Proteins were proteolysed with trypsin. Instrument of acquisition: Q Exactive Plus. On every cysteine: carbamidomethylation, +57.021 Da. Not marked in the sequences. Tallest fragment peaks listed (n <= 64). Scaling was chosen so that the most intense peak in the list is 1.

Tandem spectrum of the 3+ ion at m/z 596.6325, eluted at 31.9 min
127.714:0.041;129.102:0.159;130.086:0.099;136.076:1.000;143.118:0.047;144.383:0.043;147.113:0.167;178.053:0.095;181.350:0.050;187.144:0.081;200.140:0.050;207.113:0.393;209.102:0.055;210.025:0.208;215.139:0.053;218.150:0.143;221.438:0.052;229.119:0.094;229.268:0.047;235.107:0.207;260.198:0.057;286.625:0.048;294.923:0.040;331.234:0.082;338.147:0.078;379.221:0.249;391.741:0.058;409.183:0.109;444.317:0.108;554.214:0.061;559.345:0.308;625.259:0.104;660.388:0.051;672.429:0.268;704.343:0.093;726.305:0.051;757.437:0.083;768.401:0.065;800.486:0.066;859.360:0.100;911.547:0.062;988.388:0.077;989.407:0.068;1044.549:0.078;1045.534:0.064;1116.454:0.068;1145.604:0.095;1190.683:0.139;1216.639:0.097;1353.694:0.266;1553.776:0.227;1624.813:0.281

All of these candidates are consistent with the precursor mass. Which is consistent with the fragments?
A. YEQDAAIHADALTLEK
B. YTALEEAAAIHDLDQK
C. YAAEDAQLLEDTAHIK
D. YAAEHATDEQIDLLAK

Choose D, YAAEHATDEQIDLLAK.

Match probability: 0.99
Annotated peaks:
mz,ion
129.102,y1-H2O
130.086,y1-NH3
136.076,immonium Y
147.113,y1
200.140,y2-H2O
207.113,a2
209.102,int HA
218.150,y2
229.119,int ID
235.107,b2
286.625,b5^2
331.234,y3
338.147,int AEH
391.741,y7-H2O^2
409.183,int AAEH
444.317,y4
559.345,y5
672.429,y6
800.486,y7
859.360,b8
988.388,b9
1044.549,y9
1116.454,b10
1145.604,y10
1216.639,y11
1353.694,y12
1553.776,y14
1624.813,y15